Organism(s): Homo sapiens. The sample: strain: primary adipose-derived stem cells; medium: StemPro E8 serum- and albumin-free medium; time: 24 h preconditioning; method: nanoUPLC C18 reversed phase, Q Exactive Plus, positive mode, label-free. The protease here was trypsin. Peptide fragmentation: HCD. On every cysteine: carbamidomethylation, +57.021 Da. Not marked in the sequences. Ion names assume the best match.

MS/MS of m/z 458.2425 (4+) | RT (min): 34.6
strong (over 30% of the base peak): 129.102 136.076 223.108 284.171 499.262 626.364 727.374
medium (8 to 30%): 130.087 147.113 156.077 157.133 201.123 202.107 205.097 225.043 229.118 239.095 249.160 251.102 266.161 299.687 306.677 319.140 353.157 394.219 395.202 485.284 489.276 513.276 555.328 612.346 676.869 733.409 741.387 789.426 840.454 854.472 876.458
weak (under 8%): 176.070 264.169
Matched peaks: 129.102 -> y1-H2O; 130.087 -> y1-NH3; 136.076 -> imm Y; 147.113 -> y1; 201.123 -> internal LS; 223.108 -> internal SY-CO; 229.118 -> internal EV; 251.102 -> internal SY; 266.161 -> y2-H2O; 284.171 -> y2; 306.677 -> y5^2; 353.157 -> internal SQH; 394.219 -> y3-H2O; 395.202 -> y3-NH3; 489.276 -> y13^3; 499.262 -> y4; 612.346 -> y5; 676.869 -> y12^2; 727.374 -> y6; 733.409 -> y13^2; 840.454 -> y7
Potential peptides:
1) GGSYLGREVALDLSQHK, almost certain
Molecular formula: C79H128N24O26
Calculated monoisotopic mass: 1828.9432 Da
Matched intensity: 67%
Bonds covered: 8 of 16
Organism: Homo sapiens
Stretches of unproven order: G1-Y4, G6-A10, S14-Q15